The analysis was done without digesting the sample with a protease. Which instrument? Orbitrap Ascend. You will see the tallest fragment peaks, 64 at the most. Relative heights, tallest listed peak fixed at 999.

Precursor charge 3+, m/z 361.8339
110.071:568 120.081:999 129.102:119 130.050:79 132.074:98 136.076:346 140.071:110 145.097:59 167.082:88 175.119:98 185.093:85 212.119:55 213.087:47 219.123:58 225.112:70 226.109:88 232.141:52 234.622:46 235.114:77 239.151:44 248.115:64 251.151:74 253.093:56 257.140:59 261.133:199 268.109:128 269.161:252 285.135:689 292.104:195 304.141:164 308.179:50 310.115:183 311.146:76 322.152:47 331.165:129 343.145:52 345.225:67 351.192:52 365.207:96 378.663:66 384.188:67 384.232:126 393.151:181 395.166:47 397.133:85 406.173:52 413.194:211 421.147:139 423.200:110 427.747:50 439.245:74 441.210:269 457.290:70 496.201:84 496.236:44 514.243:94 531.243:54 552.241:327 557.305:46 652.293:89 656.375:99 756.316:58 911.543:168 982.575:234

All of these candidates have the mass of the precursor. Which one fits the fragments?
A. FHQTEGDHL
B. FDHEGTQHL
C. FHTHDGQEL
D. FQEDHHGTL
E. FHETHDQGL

Chosen: A (FHQTEGDHL).

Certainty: very strong
Peak identities:
120.08  imm(F)
285.14  b2
110.07  imm(H)
552.24  y5-H2O
441.21  y4
269.16  y2
413.19  b3
310.12  internal GDH
423.20  y4-H2O
514.24  b4
251.15  y2-H2O
384.19  y3
257.14  a2
253.09  internal DH
496.24  b4-H2O